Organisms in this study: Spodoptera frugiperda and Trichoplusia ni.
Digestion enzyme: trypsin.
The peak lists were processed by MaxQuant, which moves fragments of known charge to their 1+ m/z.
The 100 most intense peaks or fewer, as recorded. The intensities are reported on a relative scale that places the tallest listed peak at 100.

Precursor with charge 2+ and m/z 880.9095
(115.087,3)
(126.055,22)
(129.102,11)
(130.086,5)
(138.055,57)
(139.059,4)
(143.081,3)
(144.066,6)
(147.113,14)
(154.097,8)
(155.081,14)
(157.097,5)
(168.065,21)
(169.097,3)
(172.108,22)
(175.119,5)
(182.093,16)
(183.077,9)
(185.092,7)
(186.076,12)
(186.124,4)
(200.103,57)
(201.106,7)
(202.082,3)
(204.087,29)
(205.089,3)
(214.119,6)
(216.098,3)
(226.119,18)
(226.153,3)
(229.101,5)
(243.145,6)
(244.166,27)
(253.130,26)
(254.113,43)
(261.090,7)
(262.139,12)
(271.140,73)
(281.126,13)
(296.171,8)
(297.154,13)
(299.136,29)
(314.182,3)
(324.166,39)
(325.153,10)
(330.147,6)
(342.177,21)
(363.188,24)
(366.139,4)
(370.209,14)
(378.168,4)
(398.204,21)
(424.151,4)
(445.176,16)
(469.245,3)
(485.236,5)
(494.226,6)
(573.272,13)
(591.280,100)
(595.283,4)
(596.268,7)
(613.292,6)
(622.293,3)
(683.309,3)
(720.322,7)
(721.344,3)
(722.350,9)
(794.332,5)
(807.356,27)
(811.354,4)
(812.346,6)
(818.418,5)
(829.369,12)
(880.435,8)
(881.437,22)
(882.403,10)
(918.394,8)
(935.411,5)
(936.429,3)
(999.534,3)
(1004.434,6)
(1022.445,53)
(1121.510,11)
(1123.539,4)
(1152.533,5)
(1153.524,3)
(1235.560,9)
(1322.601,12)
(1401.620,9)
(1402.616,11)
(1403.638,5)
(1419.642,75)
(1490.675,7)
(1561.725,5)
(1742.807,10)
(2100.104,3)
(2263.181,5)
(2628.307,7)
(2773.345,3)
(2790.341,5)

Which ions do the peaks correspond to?
147.113 y(1), 262.139 y(2), 363.188 y(3), 494.226 y(4), 591.280 y(5), 720.322 y(6), 807.356 y(7), 935.411 y(8), 1022.445 y(9), 1121.510 y(10), 1235.560 y(11), 1322.601 y(12), 1419.642 y(13), 1490.675 y(14), 1561.725 y(15), 200.103 b(2), 271.140 b(3), 342.177 b(4), 129.102 y(1)-H2O, 130.086 y(1)-NH3, 573.272 y(5)-H2O, 918.394 y(8)-NH3, 1004.434 y(9)-H2O, 1401.620 y(13)-H2O, 1402.616 y(13)-NH3, 182.093 b(2)-H2O, 183.077 b(2)-NH3, 253.130 b(3)-H2O, 254.113 b(3)-NH3, 324.166 b(4)-H2O, 325.153 b(4)-NH3, 622.293 b(7)-H2O, 722.350 b(8)-NH3, 1152.533 b(12)-H2O, 172.108 a(2), 243.145 a(3), 314.182 a(4), 115.087 int AA-CO, 143.081 int AA, 157.097 int PS-CO, 169.097 int AP, 185.092 int PS, 186.124 int NV-CO, 201.106 int PM-CO, 202.082 int SN, 214.119 int NV, 216.098 int SQ, 229.101 int PM, 281.126 int PSN-H2O, 299.136 int PSN, 330.147 int PMT, 398.204 int PSNV, 445.176 int SEPM, 485.236 int PSNVS, 613.292 int PSNVSQ

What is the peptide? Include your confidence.
QAAAPSNVSQSEPMTDK 0.99

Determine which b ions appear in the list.
b2, b3 and b4.